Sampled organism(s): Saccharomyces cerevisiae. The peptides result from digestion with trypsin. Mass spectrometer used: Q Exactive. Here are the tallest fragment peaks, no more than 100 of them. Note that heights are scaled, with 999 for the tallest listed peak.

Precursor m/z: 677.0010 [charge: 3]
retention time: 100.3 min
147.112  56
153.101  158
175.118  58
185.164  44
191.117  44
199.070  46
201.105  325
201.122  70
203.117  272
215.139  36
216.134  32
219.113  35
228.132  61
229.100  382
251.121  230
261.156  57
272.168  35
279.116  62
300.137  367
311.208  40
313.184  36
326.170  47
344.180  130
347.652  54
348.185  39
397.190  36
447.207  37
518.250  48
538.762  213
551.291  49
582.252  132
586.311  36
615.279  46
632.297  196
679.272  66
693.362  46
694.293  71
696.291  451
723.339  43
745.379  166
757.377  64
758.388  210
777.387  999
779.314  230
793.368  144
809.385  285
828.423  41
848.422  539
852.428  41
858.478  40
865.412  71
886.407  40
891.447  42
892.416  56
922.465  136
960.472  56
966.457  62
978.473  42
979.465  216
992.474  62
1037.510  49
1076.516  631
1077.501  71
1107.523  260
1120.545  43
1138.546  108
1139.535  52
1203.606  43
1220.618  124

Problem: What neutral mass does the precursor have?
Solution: First m/z − 1.00728, then × 3: 2027.981 Da.

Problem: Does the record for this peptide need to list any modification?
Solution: Yes. Reportable: oxidation on M15.

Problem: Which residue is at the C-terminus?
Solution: K (lysine).

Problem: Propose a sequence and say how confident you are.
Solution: SKLEQTFGSELLNSM(ox)SNK (0.99)

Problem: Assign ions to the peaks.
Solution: y_1 (147.112); b_2 (216.134); y_2 (261.156); b_3-H2O (311.208); b_6(2+) (344.180); y_3 (348.185); y_5-CH4SO (518.250); y_5 (582.252); b_5 (586.311); y_6-CH4SO (632.297); y_6-NH3 (679.272); y_6 (696.291); y_7-CH4SO (745.379); y_7 (809.385); b_8 (891.447); y_8 (922.465); b_9-H2O (960.472); b_9 (978.473); b_10 (1107.523); y_10-H2O (1120.545); y_10 (1138.546); b_11-NH3 (1203.606); b_11 (1220.618)

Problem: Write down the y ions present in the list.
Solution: y1, y2, y3, y5, y6, y7, y8 and y10.